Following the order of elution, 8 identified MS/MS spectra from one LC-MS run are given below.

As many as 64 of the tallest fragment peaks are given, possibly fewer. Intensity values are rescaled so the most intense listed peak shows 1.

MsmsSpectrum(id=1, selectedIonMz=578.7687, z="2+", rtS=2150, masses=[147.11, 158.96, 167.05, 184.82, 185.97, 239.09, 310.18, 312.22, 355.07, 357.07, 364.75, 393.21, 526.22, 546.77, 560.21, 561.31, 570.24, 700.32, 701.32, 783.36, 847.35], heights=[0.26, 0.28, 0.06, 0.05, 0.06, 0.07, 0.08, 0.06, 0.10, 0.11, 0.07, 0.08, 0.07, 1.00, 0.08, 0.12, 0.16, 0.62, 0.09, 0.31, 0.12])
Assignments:
* 147.11 = y(1)
* 310.18 = y(2)
* 700.32 = b(6)
* 847.35 = b(7)
* 393.21 = y(3)-CH4SO
* 546.77 = precursor-CH4SO++
* 570.24 = precursor-NH3++
Assignment: LDRAEDM[Oxidation]YK
Probability: 90%
Mass error: -0.2 ppm
Explained intensity: 60%
Cleavages seen: 3 of 8
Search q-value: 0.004
Organism: Bdellovibrio bacteriovorus

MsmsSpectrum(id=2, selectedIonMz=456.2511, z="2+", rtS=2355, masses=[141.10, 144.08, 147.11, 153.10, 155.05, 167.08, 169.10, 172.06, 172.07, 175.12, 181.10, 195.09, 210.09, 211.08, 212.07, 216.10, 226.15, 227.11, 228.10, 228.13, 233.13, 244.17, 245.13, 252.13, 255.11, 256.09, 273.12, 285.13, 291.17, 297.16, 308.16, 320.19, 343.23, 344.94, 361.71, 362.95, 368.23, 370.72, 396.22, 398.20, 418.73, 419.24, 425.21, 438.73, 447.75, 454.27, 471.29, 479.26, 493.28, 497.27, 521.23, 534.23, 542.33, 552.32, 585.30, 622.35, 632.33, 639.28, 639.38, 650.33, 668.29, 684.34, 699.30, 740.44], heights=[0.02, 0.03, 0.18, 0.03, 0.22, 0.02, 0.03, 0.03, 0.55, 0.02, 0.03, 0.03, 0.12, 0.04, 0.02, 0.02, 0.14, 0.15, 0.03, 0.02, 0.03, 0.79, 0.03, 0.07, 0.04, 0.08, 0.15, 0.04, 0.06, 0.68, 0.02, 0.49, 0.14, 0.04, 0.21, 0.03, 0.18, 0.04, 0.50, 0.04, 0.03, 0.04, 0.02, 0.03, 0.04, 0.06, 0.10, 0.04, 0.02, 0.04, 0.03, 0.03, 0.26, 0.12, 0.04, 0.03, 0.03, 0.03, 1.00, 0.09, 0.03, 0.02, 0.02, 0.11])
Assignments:
* 147.11 = y(1)
* 244.17 = y(2)
* 343.23 = y(3)
* 471.29 = y(4)
* 542.33 = y(5)
* 639.38 = y(6)
* 320.19 = y(6)++
* 740.44 = y(7)
* 370.72 = y(7)++
* 172.07 = b(2)
* 273.12 = b(3)
* 226.15 = y(2)-H2O
* 454.27 = y(4)-NH3
* 361.71 = y(7)-H2O++
* 418.73 = y(8)-H2O++
* 155.05 = b(2)-NH3
* 255.11 = b(3)-H2O
* 256.09 = b(3)-NH3
* 650.33 = b(7)-H2O
* 144.08 = a(2)
* 245.13 = a(3)
* 141.10 = int. PA-CO
* 169.10 = int. PA
* 216.10 = int. NT
* 228.13 = int. QV
* 297.16 = int. PAQ
* 396.22 = int. PAQV
* 398.20 = int. TPAQ
* 493.28 = int. PAQVP
Assignment: GNTPAQVPK
Probability: 99%
Mass error: +0.5 ppm
Explained intensity: 79%
Cleavages seen: 7 of 8
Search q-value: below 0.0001
Organism: Escherichia coli

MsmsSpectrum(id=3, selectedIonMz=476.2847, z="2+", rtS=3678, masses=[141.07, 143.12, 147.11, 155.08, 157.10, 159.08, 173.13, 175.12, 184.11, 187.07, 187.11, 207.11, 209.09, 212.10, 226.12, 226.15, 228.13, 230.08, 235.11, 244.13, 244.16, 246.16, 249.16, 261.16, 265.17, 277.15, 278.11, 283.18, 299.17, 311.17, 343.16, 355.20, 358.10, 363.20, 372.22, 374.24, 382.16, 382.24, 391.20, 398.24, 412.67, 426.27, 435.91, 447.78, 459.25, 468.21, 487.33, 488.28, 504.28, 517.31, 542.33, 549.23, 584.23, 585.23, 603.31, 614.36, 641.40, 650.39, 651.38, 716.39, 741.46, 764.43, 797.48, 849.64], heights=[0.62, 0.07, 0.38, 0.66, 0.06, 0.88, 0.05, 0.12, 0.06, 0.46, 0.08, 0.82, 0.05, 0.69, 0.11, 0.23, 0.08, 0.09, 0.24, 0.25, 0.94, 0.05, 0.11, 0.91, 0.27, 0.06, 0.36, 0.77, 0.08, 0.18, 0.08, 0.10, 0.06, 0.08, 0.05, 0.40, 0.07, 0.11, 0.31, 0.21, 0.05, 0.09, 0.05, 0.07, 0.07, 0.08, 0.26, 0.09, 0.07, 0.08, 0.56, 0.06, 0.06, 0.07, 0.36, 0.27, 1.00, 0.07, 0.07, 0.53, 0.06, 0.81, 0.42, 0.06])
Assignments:
* 147.11 = y(1)
* 244.16 = y(2)
* 372.22 = y(3)
* 542.33 = y(5)
* 641.40 = y(6)
* 797.48 = y(8)
* 447.78 = y(9)++
* 155.08 = b(2)
* 212.10 = b(3)
* 311.17 = b(4)
* 226.15 = y(2)-H2O
* 355.20 = y(3)-NH3
* 184.11 = a(3)
* 283.18 = a(4)
* 299.17 = int. GLQ
* 398.24 = int. VGLQ
Assignment: GPGVVGLQPK
Probability: 99%
Mass error: -0.1 ppm
Explained intensity: 39%
Cleavages seen: 8 of 9
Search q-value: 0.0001
Organism: Bdellovibrio bacteriovorus

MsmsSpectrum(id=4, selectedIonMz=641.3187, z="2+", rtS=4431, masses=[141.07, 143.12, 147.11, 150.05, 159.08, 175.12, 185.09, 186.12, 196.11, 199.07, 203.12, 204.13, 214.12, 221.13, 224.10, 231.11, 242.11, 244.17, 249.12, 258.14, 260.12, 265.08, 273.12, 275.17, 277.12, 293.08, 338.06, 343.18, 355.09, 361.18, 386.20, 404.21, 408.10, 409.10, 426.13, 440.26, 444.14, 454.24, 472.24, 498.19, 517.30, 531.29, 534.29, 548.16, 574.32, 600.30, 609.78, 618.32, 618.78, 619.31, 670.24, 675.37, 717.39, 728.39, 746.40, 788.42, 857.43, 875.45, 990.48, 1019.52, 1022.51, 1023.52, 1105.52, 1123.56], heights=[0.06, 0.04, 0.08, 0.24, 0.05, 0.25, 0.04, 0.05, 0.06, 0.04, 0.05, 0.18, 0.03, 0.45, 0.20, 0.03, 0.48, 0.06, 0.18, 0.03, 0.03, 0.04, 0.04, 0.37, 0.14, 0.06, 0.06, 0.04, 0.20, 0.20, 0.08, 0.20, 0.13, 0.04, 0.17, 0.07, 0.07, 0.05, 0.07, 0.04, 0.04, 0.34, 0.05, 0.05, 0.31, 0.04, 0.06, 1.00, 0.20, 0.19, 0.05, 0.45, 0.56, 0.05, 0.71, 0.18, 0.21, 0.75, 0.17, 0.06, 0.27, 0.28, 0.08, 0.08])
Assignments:
* 147.11 = y(1)
* 204.13 = y(2)
* 275.17 = y(3)
* 404.21 = y(4)
* 517.30 = y(5)
* 574.32 = y(6)
* 675.37 = y(7)
* 746.40 = y(8)
* 875.45 = y(9)
* 1022.51 = y(10)
* 1123.56 = y(11)
* 159.08 = b(2)
* 260.12 = b(3)
* 186.12 = y(2)-H2O
* 258.14 = y(3)-NH3
* 386.20 = y(4)-H2O
* 728.39 = y(8)-H2O
* 857.43 = y(9)-H2O
* 141.07 = b(2)-H2O
* 242.11 = b(3)-H2O
* 221.13 = int. TF-CO
* 231.11 = int. TF-H2O
* 249.12 = int. TF
* 277.12 = int. FE
* 1023.52 = y(10) 13C
Assignment: GTTFEATGLEAGK
Probability: 99%
Mass error: -1.6 ppm
Explained intensity: 51%
Cleavages seen: 11 of 12
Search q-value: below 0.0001
Organism: Bdellovibrio bacteriovorus

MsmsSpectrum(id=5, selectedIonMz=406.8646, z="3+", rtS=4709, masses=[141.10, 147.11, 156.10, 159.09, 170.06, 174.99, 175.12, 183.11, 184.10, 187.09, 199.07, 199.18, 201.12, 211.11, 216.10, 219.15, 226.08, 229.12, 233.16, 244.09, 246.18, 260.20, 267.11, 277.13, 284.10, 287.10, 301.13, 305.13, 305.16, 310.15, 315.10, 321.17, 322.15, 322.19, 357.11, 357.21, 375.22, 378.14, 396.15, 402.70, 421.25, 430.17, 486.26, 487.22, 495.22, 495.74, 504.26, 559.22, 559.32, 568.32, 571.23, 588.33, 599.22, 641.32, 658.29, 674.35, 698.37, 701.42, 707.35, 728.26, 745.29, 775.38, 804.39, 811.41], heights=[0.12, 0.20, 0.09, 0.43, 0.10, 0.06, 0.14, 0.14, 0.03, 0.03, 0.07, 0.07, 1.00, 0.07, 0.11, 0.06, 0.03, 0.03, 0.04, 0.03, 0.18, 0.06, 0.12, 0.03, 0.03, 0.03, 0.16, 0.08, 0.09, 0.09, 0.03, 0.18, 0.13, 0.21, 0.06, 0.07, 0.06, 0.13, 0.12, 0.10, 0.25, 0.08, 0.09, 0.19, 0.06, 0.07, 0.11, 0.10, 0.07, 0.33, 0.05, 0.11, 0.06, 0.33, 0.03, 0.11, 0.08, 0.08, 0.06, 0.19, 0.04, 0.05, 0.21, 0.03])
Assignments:
* 147.11 = y(1)
* 246.18 = y(2)
* 375.22 = y(3)
* 504.26 = y(4)
* 641.32 = y(5)
* 321.17 = y(5)++
* 804.39 = y(6)
* 402.70 = y(6)++
* 495.74 = y(7)++
* 229.12 = b(2)
* 357.21 = y(3)-H2O
* 486.26 = y(4)-H2O
* 487.22 = y(7)-NH3++
* 211.11 = b(2)-H2O
* 201.12 = a(2)
* 267.11 = int. HE
* 301.13 = int. YH
* 378.14 = int. HEE-H2O
* 396.15 = int. HEE
* 430.17 = int. YHE
* 495.22 = int. HEEV
* 559.22 = int. YHEE
* 159.09 = immonium W
Assignment: DLWYHEEVK
Probability: 99%
Mass error: +0.2 ppm
Explained intensity: 54%
Cleavages seen: 7 of 8
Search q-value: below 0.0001
Organism: Bdellovibrio bacteriovorus

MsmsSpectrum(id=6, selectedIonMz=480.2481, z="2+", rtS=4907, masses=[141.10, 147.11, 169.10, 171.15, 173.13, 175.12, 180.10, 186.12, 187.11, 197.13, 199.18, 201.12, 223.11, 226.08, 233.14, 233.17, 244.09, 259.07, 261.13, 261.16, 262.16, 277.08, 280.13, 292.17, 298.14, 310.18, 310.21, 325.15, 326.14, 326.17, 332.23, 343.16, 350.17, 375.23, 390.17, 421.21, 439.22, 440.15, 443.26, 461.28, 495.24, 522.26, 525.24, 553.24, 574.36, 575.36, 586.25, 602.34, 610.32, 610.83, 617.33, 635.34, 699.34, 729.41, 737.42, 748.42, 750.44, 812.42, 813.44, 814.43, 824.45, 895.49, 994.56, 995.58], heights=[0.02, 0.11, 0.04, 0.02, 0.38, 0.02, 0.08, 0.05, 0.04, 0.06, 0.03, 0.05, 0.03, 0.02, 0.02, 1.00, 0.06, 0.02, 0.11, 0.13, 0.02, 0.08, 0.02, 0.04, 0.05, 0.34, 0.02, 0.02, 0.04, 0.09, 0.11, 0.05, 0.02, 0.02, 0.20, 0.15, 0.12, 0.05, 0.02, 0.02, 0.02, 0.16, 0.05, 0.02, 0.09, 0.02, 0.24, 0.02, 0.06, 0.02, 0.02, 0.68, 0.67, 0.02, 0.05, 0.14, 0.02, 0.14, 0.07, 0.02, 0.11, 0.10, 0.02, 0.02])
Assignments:
* 147.11 = y(1)
* 310.18 = y(2)
* 439.22 = y(3)
* 586.25 = y(4)
* 699.34 = y(5)
* 350.17 = y(5)++
* 812.42 = y(6)
* 261.16 = b(2)
* 292.17 = y(2)-H2O
* 421.21 = y(3)-H2O
* 522.26 = y(4)-CH4SO
* 635.34 = y(5)-CH4SO
* 748.42 = y(6)-CH4SO
* 233.17 = a(2)
* 259.07 = int. M[Oxidation]E-H2O
* 261.13 = int. IM[Oxidation]
* 277.08 = int. M[Oxidation]E
* 390.17 = int. IM[Oxidation]E
* 440.15 = int. M[Oxidation]EY
* 553.24 = int. IM[Oxidation]EY
Assignment: FIIM[Oxidation]EYK
Probability: 99%
Mass error: -1.8 ppm
Explained intensity: 68%
Cleavages seen: 6 of 6
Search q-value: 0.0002
Organism: Bdellovibrio bacteriovorus

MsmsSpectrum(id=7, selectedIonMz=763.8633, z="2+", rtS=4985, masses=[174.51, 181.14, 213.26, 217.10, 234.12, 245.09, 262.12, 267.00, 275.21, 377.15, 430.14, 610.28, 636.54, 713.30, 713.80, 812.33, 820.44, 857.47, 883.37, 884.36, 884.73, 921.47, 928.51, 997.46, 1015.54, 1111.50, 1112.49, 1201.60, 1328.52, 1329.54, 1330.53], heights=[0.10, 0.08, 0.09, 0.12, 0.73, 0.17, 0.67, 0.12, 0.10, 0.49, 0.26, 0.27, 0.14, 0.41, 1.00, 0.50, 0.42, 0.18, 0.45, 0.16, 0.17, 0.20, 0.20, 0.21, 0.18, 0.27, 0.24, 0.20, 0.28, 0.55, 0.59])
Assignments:
* 820.44 = y(7)
* 921.47 = y(8)
* 262.12 = b(2)
* 377.15 = b(3)
* 857.47 = y(8)-CH4SO
* 928.51 = y(9)-CH4SO
* 1015.54 = y(10)-CH4SO
* 1201.60 = y(12)-CH4SO
* 245.09 = b(2)-NH3
* 234.12 = a(2)
Assignment: NFDASATGLQM[Oxidation]VEK
Probability: 90%
Mass error: +2.5 ppm
Explained intensity: 36%
Cleavages seen: 4 of 13
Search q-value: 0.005
Organism: Bdellovibrio bacteriovorus

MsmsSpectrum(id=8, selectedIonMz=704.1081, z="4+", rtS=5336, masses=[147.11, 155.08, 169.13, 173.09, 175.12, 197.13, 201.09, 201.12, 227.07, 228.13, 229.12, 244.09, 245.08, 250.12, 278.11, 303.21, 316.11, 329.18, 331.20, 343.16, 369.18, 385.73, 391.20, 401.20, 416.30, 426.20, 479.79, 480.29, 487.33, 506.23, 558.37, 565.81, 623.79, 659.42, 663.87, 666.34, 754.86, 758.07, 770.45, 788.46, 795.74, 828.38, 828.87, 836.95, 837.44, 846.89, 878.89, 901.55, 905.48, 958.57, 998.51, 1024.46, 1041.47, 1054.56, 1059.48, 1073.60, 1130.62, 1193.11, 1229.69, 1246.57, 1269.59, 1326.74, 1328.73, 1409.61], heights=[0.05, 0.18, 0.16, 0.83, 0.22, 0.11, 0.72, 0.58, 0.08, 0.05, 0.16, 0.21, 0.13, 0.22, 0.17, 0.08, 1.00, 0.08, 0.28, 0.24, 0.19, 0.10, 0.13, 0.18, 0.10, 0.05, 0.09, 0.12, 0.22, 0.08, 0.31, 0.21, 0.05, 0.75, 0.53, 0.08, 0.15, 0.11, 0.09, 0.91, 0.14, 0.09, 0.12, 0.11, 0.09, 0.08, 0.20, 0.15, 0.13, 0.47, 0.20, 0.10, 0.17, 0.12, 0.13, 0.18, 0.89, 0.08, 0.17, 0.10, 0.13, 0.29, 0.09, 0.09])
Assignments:
* 175.12 = y(1)
* 303.21 = y(2)
* 416.30 = y(3)
* 487.33 = y(4)
* 558.37 = y(5)
* 659.42 = y(6)
* 788.46 = y(7)
* 901.55 = y(8)
* 958.57 = y(9)
* 479.79 = y(9)++
* 1073.60 = y(10)
* 1130.62 = y(11)
* 565.81 = y(11)++
* 1229.69 = y(12)
* 1326.74 = y(13)
* 663.87 = y(13)++
* 836.95 = y(17)++
* 905.48 = y(18)++
* 1054.56 = y(21)++
* 1193.11 = y(23)++
* 795.74 = y(23)+++
* 201.09 = b(2)
* 316.11 = b(3)
* 770.45 = y(7)-H2O
* 385.73 = y(7)-H2O++
* 173.09 = a(2)
* 169.13 = int. PV-CO
* 197.13 = int. PV
* 201.12 = int. DI-CO
* 227.07 = int. ED-H2O
* 228.13 = int. IN
* 229.12 = int. DI
* 245.08 = int. ED
* 250.12 = int. NY-CO
* 278.11 = int. NY
* 343.16 = int. DIN
* 369.18 = int. PVGD
* 391.20 = int. INY
* 401.20 = int. GLET
* 426.20 = int. PVGDG
* 506.23 = int. DINY
Assignment: AEDINYINAHGTSTPVGDGLETAAIKR
Probability: 99%
Mass error: +1.5 ppm
Explained intensity: 80%
Cleavages seen: 19 of 26
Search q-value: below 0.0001
Organism: Bdellovibrio bacteriovorus

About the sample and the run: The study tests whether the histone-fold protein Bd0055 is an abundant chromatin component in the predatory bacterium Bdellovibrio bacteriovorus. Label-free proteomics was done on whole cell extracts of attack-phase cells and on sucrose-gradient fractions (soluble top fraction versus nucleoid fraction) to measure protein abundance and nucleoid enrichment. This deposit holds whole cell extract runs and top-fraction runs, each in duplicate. Sample details: organism: Bdellovibrio bacteriovorus; material: cells; extract: whole cell extract; method: Q Exactive, HCD, 120 min gradient. Enzymatic digestion was performed using trypsin. Fragmentation type: HCD.